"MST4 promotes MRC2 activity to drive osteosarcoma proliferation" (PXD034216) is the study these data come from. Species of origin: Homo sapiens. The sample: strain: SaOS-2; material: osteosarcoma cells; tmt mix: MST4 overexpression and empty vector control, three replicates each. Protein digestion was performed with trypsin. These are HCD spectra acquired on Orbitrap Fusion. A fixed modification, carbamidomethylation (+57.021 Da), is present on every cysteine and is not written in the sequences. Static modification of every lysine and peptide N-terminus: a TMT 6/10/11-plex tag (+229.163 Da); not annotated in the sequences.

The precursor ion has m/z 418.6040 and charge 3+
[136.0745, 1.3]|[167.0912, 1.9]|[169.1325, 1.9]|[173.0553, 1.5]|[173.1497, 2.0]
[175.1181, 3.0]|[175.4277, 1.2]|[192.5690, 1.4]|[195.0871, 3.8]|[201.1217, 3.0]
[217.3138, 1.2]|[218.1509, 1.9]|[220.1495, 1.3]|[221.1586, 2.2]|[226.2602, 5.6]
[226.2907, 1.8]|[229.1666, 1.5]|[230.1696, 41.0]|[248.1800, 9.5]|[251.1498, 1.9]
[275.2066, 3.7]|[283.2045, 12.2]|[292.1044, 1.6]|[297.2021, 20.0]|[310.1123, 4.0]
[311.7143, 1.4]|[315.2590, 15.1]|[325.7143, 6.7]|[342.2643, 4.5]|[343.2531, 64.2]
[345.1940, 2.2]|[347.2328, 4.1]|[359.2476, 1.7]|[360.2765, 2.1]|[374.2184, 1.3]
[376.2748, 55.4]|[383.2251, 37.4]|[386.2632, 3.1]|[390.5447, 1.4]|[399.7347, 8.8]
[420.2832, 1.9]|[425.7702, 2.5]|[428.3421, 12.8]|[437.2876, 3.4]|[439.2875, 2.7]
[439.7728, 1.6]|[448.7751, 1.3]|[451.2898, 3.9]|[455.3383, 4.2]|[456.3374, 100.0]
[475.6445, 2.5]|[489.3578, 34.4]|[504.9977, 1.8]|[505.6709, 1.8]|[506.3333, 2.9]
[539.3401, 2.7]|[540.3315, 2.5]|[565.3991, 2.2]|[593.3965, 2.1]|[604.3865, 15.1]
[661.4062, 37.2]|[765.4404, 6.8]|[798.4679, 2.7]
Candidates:
- LLHGDIK	35%
- LIHGDIK	30%
- IIHGDIK	30%
What each peak is for the leading candidate:
- int HG-28, 167.09
- int GD, 173.06
- int HG, 195.09
- intact tag, 230.17
- int LH, 251.15
- b3^2, 297.20
- int HGD, 310.11
- a1, 315.26
- b4^2, 325.71
- b1, 343.25
- y1-17, 359.25
- b5-18^2, 374.22
- y1, 376.27
- b5^2, 383.23
- y5^2, 399.73
- a2, 428.34
- b6^2, 439.77
- b2, 456.34
- y2, 489.36
- a3, 565.40
- b3, 593.40
- y3, 604.39
- y4, 661.41
- b5, 765.44
- y5, 798.47